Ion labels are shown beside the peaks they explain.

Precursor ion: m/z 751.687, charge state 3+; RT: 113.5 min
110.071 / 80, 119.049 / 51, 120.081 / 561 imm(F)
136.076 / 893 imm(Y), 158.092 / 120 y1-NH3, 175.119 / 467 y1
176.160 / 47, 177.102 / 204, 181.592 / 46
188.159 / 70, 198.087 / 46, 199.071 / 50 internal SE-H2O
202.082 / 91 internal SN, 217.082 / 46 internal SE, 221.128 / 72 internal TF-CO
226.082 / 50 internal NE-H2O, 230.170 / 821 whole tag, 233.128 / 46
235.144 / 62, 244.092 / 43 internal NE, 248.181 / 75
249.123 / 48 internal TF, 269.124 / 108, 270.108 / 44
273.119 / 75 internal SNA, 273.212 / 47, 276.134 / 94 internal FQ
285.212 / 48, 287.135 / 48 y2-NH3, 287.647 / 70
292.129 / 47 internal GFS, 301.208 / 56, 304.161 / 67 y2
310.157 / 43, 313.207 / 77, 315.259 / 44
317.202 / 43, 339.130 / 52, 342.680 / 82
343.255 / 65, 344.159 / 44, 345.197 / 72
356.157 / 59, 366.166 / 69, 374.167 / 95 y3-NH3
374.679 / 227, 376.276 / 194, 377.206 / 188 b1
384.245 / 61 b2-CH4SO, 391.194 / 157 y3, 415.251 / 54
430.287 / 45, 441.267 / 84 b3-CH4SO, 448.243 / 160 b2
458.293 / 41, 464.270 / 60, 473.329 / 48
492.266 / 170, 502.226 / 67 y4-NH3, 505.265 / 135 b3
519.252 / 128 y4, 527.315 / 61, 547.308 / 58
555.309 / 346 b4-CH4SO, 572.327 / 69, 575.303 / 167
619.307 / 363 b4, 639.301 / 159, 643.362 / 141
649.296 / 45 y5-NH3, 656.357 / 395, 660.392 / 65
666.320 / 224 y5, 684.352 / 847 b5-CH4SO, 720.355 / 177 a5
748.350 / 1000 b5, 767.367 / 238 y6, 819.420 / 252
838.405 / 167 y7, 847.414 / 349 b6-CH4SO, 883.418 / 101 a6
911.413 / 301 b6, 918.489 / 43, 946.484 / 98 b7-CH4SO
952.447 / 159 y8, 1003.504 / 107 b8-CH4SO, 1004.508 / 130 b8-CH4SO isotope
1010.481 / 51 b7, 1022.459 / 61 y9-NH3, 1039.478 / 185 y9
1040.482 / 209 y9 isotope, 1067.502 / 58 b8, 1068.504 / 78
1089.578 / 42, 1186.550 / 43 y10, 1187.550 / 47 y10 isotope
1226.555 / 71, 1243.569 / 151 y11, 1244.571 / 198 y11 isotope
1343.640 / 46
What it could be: {"[+229.1629]-M[+15.9949]AGNEYVGFSNATFQSER": "confident, 99%"}
PTMs: a TMT 6/10/11-plex tag on the N-terminus and oxidation on M1 | Molecular formula: C94[13C]4H146N25[15N]O33S | Bonds covered: 17 of 17 | Precursor neutral mass: 2252.039 Da | Order not shown by the fragments: none

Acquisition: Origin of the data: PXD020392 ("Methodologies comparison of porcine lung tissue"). Sample origin: Sus scrofa domesticus. Sample conditions: material: lung tissue; tmt mix: control and hydrogen sulfide inhalation lung samples; fraction: fraction 4. The sample was digested using trypsin. Tandem mass spectra were obtained on Orbitrap Fusion Lumos by means of HCD fragmentation.